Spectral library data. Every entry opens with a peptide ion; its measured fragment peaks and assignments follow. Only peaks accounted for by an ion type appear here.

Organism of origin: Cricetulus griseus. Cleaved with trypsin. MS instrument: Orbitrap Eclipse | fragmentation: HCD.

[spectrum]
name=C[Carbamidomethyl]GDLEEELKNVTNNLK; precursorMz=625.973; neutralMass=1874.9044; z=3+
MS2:
190.06; 23 <a2>,
201.12; 43 <internal VT>,
218.06; 41 <b2>,
242.19; 15 <y2-H2O>,
243.13; 23 <internal LE>,
259.09; 14 <internal EE>,
260.20; 15 <y2>,
333.09; 97 <b3>,
374.23; 17 <y3>,
457.26; 14 <y8-NH3²⁺>,
465.77; 23 <y8²⁺>,
589.33; 67 <y5>,
619.97; 38 <precursor-H2O³⁺>,
620.31; 65 <precursor-H2O³⁺ M+1>,
642.34; 16 <y11-H2O²⁺>,
651.35; 39 <y11²⁺>,
688.40; 23 <y6>,
706.87; 28 <y12-H2O²⁺>,
707.37; 32 <y12-NH3²⁺>,
715.88; 88 <y12²⁺>,
772.42; 59 <y13²⁺>,
802.44; 100 <y7>,
829.93; 65 <y14²⁺>,
833.29; 21 <b7>,
858.44; 97 <y15²⁺>,
930.53; 35 <y8>,
1043.62; 14 <y9>
Conf.: 99%